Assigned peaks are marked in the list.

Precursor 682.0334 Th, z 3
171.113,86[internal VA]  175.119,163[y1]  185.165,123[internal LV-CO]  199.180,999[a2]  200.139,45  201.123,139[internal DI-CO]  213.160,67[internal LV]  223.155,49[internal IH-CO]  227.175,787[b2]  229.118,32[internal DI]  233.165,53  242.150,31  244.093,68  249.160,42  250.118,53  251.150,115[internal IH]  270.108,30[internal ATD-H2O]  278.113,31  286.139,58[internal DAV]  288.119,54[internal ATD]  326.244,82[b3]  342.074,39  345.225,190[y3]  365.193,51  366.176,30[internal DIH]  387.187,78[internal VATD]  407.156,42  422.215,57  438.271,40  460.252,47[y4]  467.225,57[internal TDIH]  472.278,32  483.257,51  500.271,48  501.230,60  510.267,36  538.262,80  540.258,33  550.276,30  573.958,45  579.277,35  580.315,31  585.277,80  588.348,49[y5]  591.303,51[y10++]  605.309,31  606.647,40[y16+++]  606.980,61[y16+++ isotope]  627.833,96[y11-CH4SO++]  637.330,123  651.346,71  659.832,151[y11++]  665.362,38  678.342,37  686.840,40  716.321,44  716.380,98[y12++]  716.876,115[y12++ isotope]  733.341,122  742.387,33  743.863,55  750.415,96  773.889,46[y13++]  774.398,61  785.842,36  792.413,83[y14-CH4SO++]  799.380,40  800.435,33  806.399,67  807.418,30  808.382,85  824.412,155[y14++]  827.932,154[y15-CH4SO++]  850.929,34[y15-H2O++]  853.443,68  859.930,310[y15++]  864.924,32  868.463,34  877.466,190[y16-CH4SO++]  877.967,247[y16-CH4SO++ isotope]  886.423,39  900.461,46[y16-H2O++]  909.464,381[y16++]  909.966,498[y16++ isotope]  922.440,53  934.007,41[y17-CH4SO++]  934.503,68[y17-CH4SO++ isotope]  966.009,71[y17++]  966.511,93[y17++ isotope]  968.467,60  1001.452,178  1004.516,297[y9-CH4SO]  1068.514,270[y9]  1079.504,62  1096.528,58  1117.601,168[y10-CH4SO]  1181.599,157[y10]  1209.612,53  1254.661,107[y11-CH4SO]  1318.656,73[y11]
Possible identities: {"ILVATDIHLGFM[Oxidation]EKDAVR": "near certain"}
Mass error: -1.9 ppm
Matched intensity: 72%
Cleavages seen: 13 of 17
From protein: Double-strand break repair protein MRE11 (MRE11, P49959)
Order not shown by the fragments: G10-E13, A16-V17

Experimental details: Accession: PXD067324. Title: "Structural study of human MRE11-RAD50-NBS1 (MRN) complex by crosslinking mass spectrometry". Source species: Homo sapiens. Experimental condition: material: purified recombinant MRN complex with ATM and DNA; strain: Expi293F (expression host); treatment: BS3 crosslinking with 80 bp dsDNA, ATP and ATM; extract: in-gel trypsin digest. Digestion of the proteins employed trypsin. The data come from Orbitrap Exploris 480. Peaks come from MaxQuant's processed lists, in which most multiply charged fragments are given as 1+.